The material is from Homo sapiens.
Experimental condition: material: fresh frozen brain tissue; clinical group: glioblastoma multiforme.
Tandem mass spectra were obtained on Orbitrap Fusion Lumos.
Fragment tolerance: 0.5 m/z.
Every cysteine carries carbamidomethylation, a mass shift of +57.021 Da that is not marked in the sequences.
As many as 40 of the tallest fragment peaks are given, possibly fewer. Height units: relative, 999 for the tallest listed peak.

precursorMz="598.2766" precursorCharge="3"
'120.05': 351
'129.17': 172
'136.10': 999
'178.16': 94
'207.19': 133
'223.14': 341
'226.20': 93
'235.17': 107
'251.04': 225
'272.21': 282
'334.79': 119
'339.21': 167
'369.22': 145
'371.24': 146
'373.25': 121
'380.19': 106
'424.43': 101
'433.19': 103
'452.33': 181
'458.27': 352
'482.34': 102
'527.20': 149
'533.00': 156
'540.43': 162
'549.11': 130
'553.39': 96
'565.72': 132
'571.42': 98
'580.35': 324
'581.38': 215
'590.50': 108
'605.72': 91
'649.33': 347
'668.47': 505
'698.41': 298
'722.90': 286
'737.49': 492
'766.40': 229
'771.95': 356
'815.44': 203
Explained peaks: 272.21 is y2+ +PR; 371.24 is y3+ +V; 458.27 is y4+ +S; 571.42 is y5+ +L; 334.79 is y6++ +P; 482.34 is y8++ +KS[+79.9663]; 533.00 is y9++ +T; 590.50 is y10++ +D; 698.41 is y12++ +SE; 771.95 is y13++ +F; 815.44 is y14++ +S; 251.04 is b2+ +YS; 553.39 is y5-H2O+; 369.22 is y7-H3PO4++; 649.33 is y12-H3PO4++; 722.90 is y13-H3PO4++; 766.40 is y14-H3PO4++; 380.19 is b3-H2O+; 223.14 is a2+; 668.47 is y6+ or b11++; 565.72 is p-H3PO4+++; 120.05 is Imm-F; 136.10 is Imm-Y
Best hit: YSFSEDTKS[+79.9663]PLSVPR
Estimated probability: 0.99
Share of listed intensity explained: 68%
Precursor neutral mass: 1791.808 Da
Residues whose order the peaks leave open: S4-E5, K8-S9, P14-R15